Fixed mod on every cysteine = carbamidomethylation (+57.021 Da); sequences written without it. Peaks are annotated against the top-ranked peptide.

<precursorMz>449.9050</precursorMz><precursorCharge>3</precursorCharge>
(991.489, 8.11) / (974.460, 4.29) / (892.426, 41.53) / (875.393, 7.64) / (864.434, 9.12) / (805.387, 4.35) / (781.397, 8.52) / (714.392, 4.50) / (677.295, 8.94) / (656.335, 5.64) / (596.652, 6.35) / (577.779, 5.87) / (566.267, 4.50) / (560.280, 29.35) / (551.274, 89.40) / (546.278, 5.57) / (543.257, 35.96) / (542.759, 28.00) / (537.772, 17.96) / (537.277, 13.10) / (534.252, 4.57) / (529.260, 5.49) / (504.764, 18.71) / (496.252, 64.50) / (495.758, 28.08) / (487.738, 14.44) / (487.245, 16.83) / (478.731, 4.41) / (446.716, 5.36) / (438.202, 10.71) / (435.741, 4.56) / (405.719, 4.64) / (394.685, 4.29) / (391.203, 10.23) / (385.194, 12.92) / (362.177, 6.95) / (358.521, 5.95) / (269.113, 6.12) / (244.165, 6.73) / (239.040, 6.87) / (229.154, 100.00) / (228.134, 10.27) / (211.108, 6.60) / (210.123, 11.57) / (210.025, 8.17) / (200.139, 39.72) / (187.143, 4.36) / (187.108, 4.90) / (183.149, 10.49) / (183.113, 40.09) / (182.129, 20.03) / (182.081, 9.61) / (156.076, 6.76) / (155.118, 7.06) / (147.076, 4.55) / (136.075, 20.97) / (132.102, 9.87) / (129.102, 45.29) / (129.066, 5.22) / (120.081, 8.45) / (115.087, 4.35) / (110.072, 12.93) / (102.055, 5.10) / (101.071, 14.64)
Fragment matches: 132.102 y1 | 229.154 y2 | 228.134 b2 | 714.392 b6 | 991.489 b9 | 496.252 b9++ | 560.280 b10++ | 210.123 b2-H2O | 211.108 b2-NH3 | 974.460 b9-NH3 | 487.245 b9-H2O++ | 487.738 b9-NH3++ | 551.274 b10-H2O++ | 101.071 a1 | 200.139 a2 | 187.108 int(VS) | 136.075 imm Y
Candidate peptides:
  QVSKDRYGGQPL, high, 90%
Modified residues: none
Error: -0.8 ppm
Explained intensity: 45%
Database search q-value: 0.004

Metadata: The biological source of the sample is Homo sapiens. Experimental condition: material: prefrontal cortex, sarkosyl-insoluble filament extract; clinical group: FTLD-TDP type C; extract: sarkosyl-insoluble, chymotrypsin digest; fraction: 2. Cleavage enzyme: chymotrypsin. Acquired on Q Exactive Plus with HCD.